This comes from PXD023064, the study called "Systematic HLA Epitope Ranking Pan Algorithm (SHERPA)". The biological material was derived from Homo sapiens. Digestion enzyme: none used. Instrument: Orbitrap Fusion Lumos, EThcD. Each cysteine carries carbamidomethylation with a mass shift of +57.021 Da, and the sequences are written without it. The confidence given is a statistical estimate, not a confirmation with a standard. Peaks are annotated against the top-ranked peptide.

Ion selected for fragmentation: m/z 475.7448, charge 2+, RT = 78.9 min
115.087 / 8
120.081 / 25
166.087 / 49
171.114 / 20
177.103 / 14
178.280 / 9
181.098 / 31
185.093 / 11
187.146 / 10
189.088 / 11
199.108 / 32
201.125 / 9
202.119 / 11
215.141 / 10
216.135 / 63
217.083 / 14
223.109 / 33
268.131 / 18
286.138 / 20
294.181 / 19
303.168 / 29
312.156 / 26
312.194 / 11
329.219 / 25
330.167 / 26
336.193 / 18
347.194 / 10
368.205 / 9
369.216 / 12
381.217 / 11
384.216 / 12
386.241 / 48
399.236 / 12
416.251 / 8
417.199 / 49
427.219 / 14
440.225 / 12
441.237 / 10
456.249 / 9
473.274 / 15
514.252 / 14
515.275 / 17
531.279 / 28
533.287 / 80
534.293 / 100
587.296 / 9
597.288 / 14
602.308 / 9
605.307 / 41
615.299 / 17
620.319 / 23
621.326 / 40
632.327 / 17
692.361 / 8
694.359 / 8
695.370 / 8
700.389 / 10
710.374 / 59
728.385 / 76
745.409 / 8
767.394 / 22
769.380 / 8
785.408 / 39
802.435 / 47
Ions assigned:
y1 +F: 166.09
y2 +G: 223.11
y3 +L: 336.19
y5 +PT: 534.29
y6 +S: 621.33
z6: 605.31
b2 +DT: 217.08
b3 +I: 330.17
b4 +S: 417.20
b5 +P: 514.25
b6 +T: 615.30
b7 +L: 728.39
b8 +G: 785.41
c3 +DTI: 347.19
c5 +SP: 531.28
c6 +T: 632.33
c7 +L: 745.41
c8 +G: 802.44
b3-H2O: 312.16
b6-H2O: 597.29
b7-H2O: 710.37
b8-H2O: 767.39
a2: 189.09
a7: 700.39
LG internal: 171.11
PT-H2O internal: 181.10
SP internal: 185.09
TI-CO internal: 187.15
PT internal: 199.11
IS internal: 201.13
TI internal: 215.14
SPT-H2O internal: 268.13
SPT internal: 286.14
PTL-H2O internal: 294.18
PTL internal: 312.19
PTLG internal: 369.22
immonium F: 120.08
Sequence: DTISPTLGF
Confidence: very high, 99%
PTMs: none; Calculated mass: 949.4757 Da; Precursor error: -0.6 ppm; Share of listed intensity explained: 67%; Backbone bonds with an ion: 7 of 8; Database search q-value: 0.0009; From protein: ADP-ribosylation factor-like protein 2 (ARL2, P36404); Location: 42-50; Neutral mass: 949.475 Da